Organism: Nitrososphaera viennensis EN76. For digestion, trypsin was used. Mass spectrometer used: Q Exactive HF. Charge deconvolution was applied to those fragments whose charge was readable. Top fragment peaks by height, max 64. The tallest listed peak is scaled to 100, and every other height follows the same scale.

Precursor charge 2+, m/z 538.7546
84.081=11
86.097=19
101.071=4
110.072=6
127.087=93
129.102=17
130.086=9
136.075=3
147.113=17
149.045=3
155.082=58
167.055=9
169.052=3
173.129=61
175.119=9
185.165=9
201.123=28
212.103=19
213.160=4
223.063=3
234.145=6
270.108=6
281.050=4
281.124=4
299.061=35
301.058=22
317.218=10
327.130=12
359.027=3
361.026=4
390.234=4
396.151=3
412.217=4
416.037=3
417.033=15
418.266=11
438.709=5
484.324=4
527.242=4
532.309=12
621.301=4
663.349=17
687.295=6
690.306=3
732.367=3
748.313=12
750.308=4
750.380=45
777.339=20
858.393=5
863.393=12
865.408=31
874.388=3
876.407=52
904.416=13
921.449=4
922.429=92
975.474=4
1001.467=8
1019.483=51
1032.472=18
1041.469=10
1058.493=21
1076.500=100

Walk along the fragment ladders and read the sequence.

Precursor record: m/z 538.7546 | charge 2+ | neutral mass 1075.495 Da.

Stepping through the y ions from the C-terminus, beginning from water plus a proton (19.018):
y1 147.113: +128.095 = K
y3 317.218: +170.105 = a gap that could be A + V, or G + L/I
y4 418.266: +101.048 = T
y5 532.309: +114.043 = N
y6 663.349: +131.040 = M
y7 750.380: +87.031 = S
y8 865.408: +115.028 = possibly D
y9 922.429: +57.021 = G
y10 1019.483: +97.054 = P
Intact peptide (MH+) less the final y ion: 57.02 = G

b series, N-terminal end first, starting from the mass of a proton (1.007):
b2 155.082: +154.075 = a gap that could be G + P
b3 212.103: +57.021 = G
b4 327.130: +115.027 = possibly D

These steps get as far as GPG[115.027 Da]SMNT[170.105 Da]K, leaving the gaps open.

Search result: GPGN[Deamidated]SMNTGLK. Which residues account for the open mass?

- N[Deamidated]: calculated 115.027, observed 115.027
- GL: calculated 170.106, observed 170.105
The whole peptide comes to 1075.497 Da, against 1075.495 measured.

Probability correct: 99%
Peak labels: K-NH3 immonium = 84.081; L/I immonium = 86.097; a(2) = 127.087; y(1)-H2O = 129.102; y(1)-NH3 = 130.086; y(1) = 147.113; b(2) = 155.082; b(3) = 212.103; int PGN[Deamidated] = 270.108; y(3) = 317.218; b(4) = 327.130; b(5)-H2O = 396.151; y(4) = 418.266; y(5) = 532.309; y(6) = 663.349; y(7)-H2O = 732.367; y(7) = 750.380; y(8) = 865.408; y(9)-H2O = 904.416; y(9) = 922.429; y(10)-H2O = 1001.467; y(10) = 1019.483; precursor = 1076.500